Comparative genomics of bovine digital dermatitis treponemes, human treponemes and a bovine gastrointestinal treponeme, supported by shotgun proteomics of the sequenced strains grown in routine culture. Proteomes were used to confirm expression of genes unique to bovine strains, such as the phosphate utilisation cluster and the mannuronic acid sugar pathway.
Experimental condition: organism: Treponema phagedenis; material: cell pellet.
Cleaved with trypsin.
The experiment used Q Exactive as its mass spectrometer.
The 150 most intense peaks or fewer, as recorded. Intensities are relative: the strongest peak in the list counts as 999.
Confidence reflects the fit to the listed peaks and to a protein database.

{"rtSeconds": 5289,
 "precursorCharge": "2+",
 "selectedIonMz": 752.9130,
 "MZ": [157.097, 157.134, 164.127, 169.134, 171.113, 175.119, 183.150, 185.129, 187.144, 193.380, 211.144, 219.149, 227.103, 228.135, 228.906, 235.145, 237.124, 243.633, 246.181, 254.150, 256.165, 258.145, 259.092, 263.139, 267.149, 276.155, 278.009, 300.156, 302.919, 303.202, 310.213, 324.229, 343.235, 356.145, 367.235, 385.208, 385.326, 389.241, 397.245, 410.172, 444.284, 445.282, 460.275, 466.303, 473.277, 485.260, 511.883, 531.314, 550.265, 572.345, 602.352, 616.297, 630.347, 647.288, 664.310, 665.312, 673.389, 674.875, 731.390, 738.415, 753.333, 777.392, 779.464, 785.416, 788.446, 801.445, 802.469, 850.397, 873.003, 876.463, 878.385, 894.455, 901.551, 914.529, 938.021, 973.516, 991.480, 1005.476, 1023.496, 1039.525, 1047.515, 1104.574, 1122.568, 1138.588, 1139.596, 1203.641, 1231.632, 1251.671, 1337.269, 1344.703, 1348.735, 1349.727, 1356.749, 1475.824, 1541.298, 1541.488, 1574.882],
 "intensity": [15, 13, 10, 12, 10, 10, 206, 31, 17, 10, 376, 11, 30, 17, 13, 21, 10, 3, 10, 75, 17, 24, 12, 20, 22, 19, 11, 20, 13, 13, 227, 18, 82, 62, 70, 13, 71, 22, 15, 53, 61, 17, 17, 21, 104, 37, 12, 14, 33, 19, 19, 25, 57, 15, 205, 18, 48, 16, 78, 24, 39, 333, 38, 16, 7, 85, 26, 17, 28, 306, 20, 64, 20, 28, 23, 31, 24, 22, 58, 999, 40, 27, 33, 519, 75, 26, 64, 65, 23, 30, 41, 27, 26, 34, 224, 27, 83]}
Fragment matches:
ion	m/z
y2	246.181
y3	303.202
y5	550.265
y6	664.310
y7	777.392
y8	876.463
y9	1039.525
y10	1138.588
y11	1251.671
y12	1348.735
y12 2+	674.875
b1	157.097
b2	254.150
b3	367.235
b4	466.303
y6-NH3	647.288
internal-PL-CO	183.150
internal-PL	211.144
internal-LN	228.135
internal-VY-CO	235.145
internal-VY	263.139
internal-PLV	310.213
internal-PLVY	473.277
internal-PLVYV	572.345
y6 M+1	665.312
y10 M+1	1139.596
y12 M+1	1349.727
Suggested sequence: (carb)-IPLVYVLNC(cam)SGVK
Estimated confidence: 85%
Also possible: none close
Modified residues: carbamylation on the N-terminus and carbamidomethylation on C9
Explained intensity: 63%
Bonds covered: 10 of 12
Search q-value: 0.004
Measured neutral mass: 1503.811 Da
Residues whose order the peaks leave open: C9-S10, V12-K13